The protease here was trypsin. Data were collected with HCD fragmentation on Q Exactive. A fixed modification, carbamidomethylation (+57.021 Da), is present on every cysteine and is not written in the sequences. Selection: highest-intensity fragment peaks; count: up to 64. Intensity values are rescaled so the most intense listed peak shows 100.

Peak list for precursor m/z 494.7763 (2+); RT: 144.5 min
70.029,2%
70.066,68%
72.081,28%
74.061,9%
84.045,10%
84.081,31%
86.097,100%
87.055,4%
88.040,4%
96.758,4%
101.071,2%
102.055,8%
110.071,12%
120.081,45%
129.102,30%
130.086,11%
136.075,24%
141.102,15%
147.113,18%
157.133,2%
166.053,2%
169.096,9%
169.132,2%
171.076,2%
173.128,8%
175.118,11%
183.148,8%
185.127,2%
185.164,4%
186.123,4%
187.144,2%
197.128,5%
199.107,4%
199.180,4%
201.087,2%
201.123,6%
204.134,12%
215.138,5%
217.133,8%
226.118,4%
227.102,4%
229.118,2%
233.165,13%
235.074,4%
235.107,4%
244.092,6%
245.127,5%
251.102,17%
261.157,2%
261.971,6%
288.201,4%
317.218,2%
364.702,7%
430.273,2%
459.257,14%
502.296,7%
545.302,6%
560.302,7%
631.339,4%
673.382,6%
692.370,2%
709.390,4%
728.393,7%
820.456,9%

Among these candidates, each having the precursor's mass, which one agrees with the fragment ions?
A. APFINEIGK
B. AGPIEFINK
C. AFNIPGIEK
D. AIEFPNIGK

Best fit: A

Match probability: 99%
Annotation: 147.113 [y1], 204.134 [y2], 317.218 [y3], 560.302 [y5], 673.382 [y6], 820.456 [y7], 459.257 [y8 2+], 169.096 [b2], 129.102 [y1-H2O], 130.086 [y1-NH3], 186.123 [y2-H2O], 141.102 [a2], 217.133 [int. PF-CO], 233.165 [int. FI-CO], 244.092 [int. NE], 245.127 [int. PF], 261.157 [int. FI], 70.066 [P immonium], 84.045 [E-H2O immonium], 84.081 [K-NH3 immonium], 86.097 [L/I immonium], 87.055 [N immonium], 102.055 [E immonium], 120.081 [F immonium]